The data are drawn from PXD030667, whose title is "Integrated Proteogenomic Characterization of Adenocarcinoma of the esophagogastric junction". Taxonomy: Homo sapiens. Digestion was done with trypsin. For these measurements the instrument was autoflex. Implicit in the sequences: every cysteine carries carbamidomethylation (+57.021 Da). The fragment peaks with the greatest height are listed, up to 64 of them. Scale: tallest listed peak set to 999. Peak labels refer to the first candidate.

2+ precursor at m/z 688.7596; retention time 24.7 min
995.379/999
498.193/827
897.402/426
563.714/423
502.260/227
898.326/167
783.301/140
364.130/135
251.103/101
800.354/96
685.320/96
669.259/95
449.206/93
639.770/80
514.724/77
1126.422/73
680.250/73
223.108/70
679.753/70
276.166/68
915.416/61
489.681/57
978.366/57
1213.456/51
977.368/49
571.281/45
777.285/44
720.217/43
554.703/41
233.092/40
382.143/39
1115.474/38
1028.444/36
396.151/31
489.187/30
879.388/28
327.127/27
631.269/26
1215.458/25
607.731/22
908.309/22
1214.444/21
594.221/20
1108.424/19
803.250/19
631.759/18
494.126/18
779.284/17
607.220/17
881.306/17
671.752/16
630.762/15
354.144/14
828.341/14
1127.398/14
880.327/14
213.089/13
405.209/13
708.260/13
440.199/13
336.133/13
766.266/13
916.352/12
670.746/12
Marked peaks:
- 276.17: y(2)+
- 405.21: y(3)+
- 502.26: y(4)+
- 669.26: y(5)+
- 783.30: y(6)+
- 898.33: y(7)+
- 995.38: y(8)+
- 498.19: y(8)++
- 1126.42: y(9)+
- 563.71: y(9)++
- 1213.46: y(10)+
- 251.10: b(2)+
- 382.14: b(3)+
- 594.22: b(5)+
- 708.26: b(6)+
- 571.28: y(5)-H3PO4+
- 685.32: y(6)-H3PO4+
- 800.35: y(7)-H3PO4+
- 881.31: y(7)-NH3+
- 897.40: y(8)-H3PO4+
- 977.37: y(8)-H2O+
- 449.21: y(8)-H3PO4++
- 489.19: y(8)-H2O++
- 489.68: y(8)-NH3++
- 1028.44: y(9)-H3PO4+
- 514.72: y(9)-H3PO4++
- 554.70: y(9)-H2O++
- 1115.47: y(10)-H3PO4+
- 233.09: b(2)-H2O+
- 364.13: b(3)-H2O+
- 777.29: b(7)-H3PO4+
- 223.11: a(2)+
- 354.14: a(3)+
- 639.77: precursor-H3PO4++
- 679.75: precursor-H2O++
- 680.25: precursor-NH3++
- 213.09: PD internal
- 327.13: PDN internal
- 494.13: PDNS[+79.9663] internal
- 720.22: PDNS[+79.9663]PE internal
- 978.37: y(8)-H2O+ iso1
Proposed peptides:
1. YSMPDNS[+79.9663]PETR - 99%
PTMs: phosphorylation on S7
Molecular formula: C53H82N15O24PS
Calculated monoisotopic mass: 1375.5115 Da
Error: -5.0 ppm
Backbone bonds with an ion: 9 of 10
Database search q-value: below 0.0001
Species: Homo sapiens
Observed mass: 1375.505 Da